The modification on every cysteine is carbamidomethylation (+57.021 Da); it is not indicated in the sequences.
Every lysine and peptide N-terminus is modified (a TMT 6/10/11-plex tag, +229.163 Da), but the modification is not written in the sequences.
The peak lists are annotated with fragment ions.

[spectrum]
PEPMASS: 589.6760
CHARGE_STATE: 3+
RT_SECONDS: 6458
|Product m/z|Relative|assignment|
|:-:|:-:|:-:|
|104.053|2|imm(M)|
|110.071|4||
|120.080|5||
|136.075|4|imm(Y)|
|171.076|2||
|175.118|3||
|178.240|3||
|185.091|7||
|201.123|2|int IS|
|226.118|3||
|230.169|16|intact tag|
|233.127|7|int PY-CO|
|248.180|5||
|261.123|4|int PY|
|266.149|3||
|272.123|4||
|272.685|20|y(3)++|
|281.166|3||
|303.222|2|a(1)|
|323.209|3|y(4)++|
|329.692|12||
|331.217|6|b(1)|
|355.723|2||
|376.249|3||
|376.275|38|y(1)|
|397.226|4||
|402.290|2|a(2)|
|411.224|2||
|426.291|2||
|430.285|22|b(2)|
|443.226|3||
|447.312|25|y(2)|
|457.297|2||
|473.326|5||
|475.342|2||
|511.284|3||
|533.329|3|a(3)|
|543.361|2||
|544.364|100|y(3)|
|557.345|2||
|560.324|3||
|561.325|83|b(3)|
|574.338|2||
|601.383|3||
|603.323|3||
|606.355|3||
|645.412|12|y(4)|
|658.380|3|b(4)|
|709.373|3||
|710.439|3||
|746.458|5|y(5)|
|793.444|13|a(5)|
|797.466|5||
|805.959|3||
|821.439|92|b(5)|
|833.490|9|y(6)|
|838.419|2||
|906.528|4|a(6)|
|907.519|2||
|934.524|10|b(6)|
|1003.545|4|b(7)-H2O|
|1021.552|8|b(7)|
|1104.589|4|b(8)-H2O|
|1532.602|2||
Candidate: TVMPYISTTPAK
Certainty: 99%
Could also be: none in contention
Formula: C75[13C]8H137N15[15N]2O22S | Calculated mass: 1766.0054 Da | Precursor mass error: +0.4 ppm | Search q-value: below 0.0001 | Protein match: Integrin beta-1 (ITGB1, P53713) | Location: 191-202 | Protein's organism: Felis catus | Precursor neutral mass: 1766.006 Da

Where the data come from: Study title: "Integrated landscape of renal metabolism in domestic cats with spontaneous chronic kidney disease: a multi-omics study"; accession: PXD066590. The analysed material came from Felis catus. Conditions of this sample: material: kidney cortex. enzyme=trypsin. MS used: Orbitrap Fusion Lumos.